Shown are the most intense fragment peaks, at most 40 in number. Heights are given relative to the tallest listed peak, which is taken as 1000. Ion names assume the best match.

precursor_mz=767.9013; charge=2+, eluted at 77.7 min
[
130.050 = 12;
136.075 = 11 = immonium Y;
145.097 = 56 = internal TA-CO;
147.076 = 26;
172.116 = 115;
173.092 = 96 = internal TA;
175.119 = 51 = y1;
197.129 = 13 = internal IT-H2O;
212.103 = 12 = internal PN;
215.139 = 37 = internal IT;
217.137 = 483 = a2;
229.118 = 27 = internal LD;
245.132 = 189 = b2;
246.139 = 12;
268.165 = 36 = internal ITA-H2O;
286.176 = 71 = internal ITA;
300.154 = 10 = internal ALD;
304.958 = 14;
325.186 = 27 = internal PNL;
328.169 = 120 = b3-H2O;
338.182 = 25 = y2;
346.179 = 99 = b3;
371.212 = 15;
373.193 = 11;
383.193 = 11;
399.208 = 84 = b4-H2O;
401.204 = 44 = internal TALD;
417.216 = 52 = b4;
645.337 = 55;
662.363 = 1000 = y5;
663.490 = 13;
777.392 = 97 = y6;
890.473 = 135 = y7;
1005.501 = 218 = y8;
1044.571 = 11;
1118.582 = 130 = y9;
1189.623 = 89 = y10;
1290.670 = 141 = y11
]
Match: MITALDLDPNLYR
How sure: almost certain
PTMs: none; Molecular formula: C68H111N17O21S; Intensity explained: 92%; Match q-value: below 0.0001; Protein: Myosin motor domain-containing protein (DPMN_026642, A0A9D4RDQ0); Organism: Dreissena polymorpha; Observed mass: 1533.788 Da

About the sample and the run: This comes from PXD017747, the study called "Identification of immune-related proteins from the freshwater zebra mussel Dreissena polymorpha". The sample was taken from Dreissena polymorpha. The protein sample was treated with trypsin for digestion. The data come from Q Exactive HF.